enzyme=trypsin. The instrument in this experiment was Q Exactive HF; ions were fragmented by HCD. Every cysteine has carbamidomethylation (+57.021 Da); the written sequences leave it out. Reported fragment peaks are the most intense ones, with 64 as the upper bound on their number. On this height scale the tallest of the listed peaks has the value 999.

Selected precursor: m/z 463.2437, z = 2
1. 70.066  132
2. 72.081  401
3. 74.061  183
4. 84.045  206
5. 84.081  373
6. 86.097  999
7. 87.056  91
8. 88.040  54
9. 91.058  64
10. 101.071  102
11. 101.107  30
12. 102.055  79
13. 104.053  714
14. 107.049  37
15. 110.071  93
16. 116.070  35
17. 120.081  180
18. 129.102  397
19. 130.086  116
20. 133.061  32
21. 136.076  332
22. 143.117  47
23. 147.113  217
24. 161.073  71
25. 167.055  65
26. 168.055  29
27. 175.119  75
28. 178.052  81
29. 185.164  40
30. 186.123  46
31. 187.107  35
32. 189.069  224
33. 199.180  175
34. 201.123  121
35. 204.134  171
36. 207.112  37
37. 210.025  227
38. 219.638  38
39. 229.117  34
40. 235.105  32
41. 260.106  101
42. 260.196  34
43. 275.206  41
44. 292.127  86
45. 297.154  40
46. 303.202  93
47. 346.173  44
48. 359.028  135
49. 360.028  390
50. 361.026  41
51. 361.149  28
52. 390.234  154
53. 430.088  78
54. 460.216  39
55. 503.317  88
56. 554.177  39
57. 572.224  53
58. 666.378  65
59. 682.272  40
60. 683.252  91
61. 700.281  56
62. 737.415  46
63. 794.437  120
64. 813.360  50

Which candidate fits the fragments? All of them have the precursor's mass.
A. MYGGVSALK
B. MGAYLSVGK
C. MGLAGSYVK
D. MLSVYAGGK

The answer is B, MGAYLSVGK. Count of matched b and y ions: 3 for A, 10 for B, 4 for C and 3 for D.

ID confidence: 99%
Fragment assignments:
| m/z | ion |
|---|---|
| 86.097 | immonium L/I |
| 104.053 | immonium M |
| 72.081 | immonium V |
| 129.102 | y1-H2O |
| 84.081 | immonium K-NH3 |
| 136.076 | immonium Y |
| 189.069 | b2 |
| 147.113 | y1 |
| 204.134 | y2 |
| 390.234 | y4 |
| 201.123 | internal-LS |
| 794.437 | y8 |
| 130.086 | y1-NH3 |
| 260.106 | b3 |
| 303.202 | y3 |
| 503.317 | y5 |
| 292.127 | internal-GAY |
| 161.073 | a2 |
| 666.378 | y6 |
| 186.123 | y2-H2O |
| 737.415 | y7 |
| 207.112 | internal-AY-CO |
| 187.107 | y2-NH3 |
| 235.105 | internal-AY |
| 101.107 | immonium K |